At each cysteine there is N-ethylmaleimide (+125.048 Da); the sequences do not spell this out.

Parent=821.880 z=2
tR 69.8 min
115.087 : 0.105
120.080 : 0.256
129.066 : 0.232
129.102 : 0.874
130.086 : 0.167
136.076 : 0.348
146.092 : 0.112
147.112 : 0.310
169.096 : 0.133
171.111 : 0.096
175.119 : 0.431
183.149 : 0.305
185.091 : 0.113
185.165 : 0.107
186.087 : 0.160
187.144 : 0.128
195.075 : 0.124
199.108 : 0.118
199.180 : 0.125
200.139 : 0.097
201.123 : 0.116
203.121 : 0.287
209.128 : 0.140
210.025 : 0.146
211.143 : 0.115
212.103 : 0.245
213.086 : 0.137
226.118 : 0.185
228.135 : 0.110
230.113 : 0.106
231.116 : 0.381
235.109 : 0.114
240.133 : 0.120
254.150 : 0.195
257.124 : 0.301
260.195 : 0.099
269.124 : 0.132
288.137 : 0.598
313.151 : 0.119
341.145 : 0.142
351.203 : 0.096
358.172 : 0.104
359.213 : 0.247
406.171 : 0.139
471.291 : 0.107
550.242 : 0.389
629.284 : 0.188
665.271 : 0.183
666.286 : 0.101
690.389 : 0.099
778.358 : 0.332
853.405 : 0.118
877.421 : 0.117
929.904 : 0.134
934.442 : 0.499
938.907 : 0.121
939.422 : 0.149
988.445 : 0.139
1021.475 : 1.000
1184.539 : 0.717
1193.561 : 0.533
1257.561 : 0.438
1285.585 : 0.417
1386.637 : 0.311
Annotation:
175.119: y1 +R
550.242: y3 +CF
665.271: y4 +D
778.358: y5 +I
877.421: y6 +V
934.442: y7 +G
1021.475: y8 +S
1184.539: y9 +Y
1285.585: y10 +T
1386.637: y11 +T
129.066: b2 +AG
257.124: b3 +Q
358.172: b4 +T
341.145: b4-17
120.080: imm F
136.076: imm Y
Potential peptides:
* AGQTTYSGVIDCFR - secure, 99%
Chemical formula: C71H107N19O24S
Monoisotopic mass: 1641.7457 Da
Share of listed intensity explained: 39%
Bonds covered: 11 of 13
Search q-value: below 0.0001
Source protein: Electrogenic aspartate/glutamate antiporter SLC25A12, mitochondrial (Slc25a12, F1LX07)
Location: 551-564

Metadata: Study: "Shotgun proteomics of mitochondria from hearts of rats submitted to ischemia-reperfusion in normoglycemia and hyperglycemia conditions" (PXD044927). Origin (species): Rattus norvegicus. Sample details: material: cardiac mitochondria; treatment: ex vivo ischemia-reperfusion; medium: hyperglycemic Krebs-Henseleit buffer. Digestion: trypsin. These spectra were measured on Q Exactive HF.